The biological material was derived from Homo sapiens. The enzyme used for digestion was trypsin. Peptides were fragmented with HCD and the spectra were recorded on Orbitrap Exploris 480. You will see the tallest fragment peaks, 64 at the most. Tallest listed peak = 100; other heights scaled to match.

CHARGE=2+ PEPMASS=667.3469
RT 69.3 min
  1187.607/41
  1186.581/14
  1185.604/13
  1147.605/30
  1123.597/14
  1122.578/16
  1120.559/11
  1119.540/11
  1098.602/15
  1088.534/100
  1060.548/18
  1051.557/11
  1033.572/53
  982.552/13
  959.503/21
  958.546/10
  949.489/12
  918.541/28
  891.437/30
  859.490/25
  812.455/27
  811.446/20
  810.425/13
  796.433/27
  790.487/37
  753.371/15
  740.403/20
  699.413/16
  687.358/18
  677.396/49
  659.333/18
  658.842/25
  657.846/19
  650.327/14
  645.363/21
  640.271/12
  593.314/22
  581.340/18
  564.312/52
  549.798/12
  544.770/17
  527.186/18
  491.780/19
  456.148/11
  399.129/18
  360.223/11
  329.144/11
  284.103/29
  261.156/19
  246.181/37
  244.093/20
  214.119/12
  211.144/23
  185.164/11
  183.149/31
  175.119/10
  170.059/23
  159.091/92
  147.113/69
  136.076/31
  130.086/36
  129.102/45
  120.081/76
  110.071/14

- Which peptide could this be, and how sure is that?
  WNDGAILGFVNK
Confidence in the match: high

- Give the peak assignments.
  imm F 120.081, y1-H2O+ 129.102, y1-NH3+ 130.086, y1+ 147.113, imm W 159.091, internal VN 214.119, internal DGA 244.093, y2+ 261.156, b2-NH3+ 284.103, y3+ 360.223, b3-NH3+ 399.129, b4-NH3+ 456.148, b5-NH3+ 527.186, y5+ 564.312, b6-NH3+ 640.271, precursor-NH3++ 658.842, y6+ 677.396, b7-NH3+ 753.371, y7+ 790.487, y9+ 918.541, y10+ 1033.572, y11+ 1147.605, b11+ 1187.607

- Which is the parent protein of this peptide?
  Signal transducer and activator of transcription 5A (STAT5A, P42229), residues 589 to 600; number of other genes with the same peptide: 1.

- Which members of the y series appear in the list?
  y1, y2, y3, y5, y6, y7, y9, y10 and y11.

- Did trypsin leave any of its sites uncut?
  Missed sites: 0.

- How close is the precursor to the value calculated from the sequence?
  m/z calculated: 667.3486. Resulting error: -2.5 ppm.